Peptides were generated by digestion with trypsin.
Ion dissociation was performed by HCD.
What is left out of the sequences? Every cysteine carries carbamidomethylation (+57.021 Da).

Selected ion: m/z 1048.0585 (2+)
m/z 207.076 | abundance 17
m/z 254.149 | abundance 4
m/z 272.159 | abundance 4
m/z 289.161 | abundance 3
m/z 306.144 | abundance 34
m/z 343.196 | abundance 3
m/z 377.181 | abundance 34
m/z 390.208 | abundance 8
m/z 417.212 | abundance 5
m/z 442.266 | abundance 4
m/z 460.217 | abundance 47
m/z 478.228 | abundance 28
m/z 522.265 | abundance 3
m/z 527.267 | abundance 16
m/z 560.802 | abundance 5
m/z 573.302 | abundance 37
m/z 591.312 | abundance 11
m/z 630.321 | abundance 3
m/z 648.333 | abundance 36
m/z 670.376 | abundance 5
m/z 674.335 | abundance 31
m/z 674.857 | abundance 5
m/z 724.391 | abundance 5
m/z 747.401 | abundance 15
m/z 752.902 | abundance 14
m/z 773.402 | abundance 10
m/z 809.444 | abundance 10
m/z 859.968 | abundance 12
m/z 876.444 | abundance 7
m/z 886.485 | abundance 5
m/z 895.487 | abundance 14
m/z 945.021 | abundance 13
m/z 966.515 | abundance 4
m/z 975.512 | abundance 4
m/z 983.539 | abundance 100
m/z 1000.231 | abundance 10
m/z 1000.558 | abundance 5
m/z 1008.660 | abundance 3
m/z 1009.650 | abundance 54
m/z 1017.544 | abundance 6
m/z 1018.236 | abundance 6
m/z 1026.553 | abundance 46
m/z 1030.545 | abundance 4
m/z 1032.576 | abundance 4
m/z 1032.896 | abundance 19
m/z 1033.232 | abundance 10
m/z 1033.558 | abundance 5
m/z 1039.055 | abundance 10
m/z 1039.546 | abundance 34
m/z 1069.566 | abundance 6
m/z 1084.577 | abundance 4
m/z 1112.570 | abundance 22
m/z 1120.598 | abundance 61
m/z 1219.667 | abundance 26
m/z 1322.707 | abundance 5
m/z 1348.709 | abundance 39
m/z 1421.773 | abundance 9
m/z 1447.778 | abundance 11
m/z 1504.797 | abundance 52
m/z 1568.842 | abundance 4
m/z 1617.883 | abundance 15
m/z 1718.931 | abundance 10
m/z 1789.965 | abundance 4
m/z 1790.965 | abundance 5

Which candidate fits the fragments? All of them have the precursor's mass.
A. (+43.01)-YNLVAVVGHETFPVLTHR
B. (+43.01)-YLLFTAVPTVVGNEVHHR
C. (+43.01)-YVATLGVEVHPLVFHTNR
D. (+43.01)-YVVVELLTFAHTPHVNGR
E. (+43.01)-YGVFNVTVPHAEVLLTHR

Choose C, (+43.01)-YVATLGVEVHPLVFHTNR.

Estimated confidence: 0.99
What each peak is: [(289.161, "y2"), (390.208, "y3"), (527.267, "y4"), (674.335, "y5"), (773.402, "y6"), (886.485, "y7"), (983.539, "y8"), (1120.598, "y9"), (560.802, "y9^2+"), (1219.667, "y10"), (1348.709, "y11"), (674.857, "y11^2+"), (1447.778, "y12"), (724.391, "y12^2+"), (1504.797, "y13"), (752.902, "y13^2+"), (1617.883, "y14"), (809.444, "y14^2+"), (1718.931, "y15"), (859.968, "y15^2+"), (1789.965, "y16"), (895.487, "y16^2+"), (945.021, "y17^2+"), (207.076, "b1"), (306.144, "b2"), (377.181, "b3"), (478.228, "b4"), (591.312, "b5"), (648.333, "b6"), (747.401, "b7"), (876.444, "b8"), (975.512, "b9"), (1112.570, "b10"), (1322.707, "b12"), (1421.773, "b13"), (1568.842, "b14"), (966.515, "y8-NH3"), (460.217, "b4-H2O"), (573.302, "b5-H2O"), (630.321, "b6-H2O"), (1084.577, "a10"), (1039.055, "parent-H2O^2+"), (1039.546, "parent-NH3^2+"), (254.149, "int. VAT-H2O"), (272.159, "int. VAT"), (343.196, "int. ATLG"), (1790.965, "y16 isotope")]